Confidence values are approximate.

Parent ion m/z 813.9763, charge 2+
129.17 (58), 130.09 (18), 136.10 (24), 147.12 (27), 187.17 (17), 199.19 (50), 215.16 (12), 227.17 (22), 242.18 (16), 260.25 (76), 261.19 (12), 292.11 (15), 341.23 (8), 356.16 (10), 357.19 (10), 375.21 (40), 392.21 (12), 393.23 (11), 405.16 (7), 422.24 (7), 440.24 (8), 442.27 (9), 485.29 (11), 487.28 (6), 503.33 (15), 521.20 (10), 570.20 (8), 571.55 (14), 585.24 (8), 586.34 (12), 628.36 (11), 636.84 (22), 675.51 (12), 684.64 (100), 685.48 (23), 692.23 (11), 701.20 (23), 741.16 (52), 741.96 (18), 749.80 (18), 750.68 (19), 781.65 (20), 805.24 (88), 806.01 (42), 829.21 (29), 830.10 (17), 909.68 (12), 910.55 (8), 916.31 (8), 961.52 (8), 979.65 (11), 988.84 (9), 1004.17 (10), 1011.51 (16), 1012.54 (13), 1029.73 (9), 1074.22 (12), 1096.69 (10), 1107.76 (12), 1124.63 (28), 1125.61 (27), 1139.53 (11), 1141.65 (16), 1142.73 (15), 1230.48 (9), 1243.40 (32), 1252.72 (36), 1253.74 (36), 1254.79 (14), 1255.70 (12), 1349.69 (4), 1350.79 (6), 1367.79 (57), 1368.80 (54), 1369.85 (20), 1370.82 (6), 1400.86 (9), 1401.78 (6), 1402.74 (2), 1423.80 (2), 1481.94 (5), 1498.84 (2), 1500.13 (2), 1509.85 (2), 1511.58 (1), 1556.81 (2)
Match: IIEELREQLKDLK
Probability correct: 99%
Modified residues: none; Molecular formula: C72H127N19O23; Share of listed intensity explained: 51%; From protein: Uveal autoantigen with coiled-coil domains and ankyrin repeats (Uaca, Q8CGB3); Residues: 543-555; Order taken from the database: R6-E7
Annotation:
* 147.12 = y1
* 260.25 = y2
* 375.21 = y3
* 503.33 = y4
* 1029.73 = y8
* 1142.73 = y9
* 1400.86 = y11
* 227.17 = b2
* 356.16 = b3
* 485.29 = b4
* 442.27 = b7^2
* 1011.51 = b8
* 1124.63 = b9
* 1252.72 = b10
* 1367.79 = b11
* 684.64 = b11^2
* 741.16 = b12^2
* 129.17 = y1-18
* 242.18 = y2-18
* 357.19 = y3-18
* 1349.69 = b11-18
* 1350.79 = b11-17
* 199.19 = a2
* 805.24 = p-18^2
* 1368.80 = b11 13C
* 1401.78 = y11 13C

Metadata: The sample was prepared from Mus musculus. Conditions of this sample: strain: TX1072 female embryonic stem cell line or derived clone; material: embryonic stem cell nuclear extract; extract: anti-FLAG immunoprecipitation, on-bead digest. The protease here was trypsin. Instrument = Orbitrap Fusion; fragmentation = HCD. The fragment scans are low resolution (about ±0.5 m/z).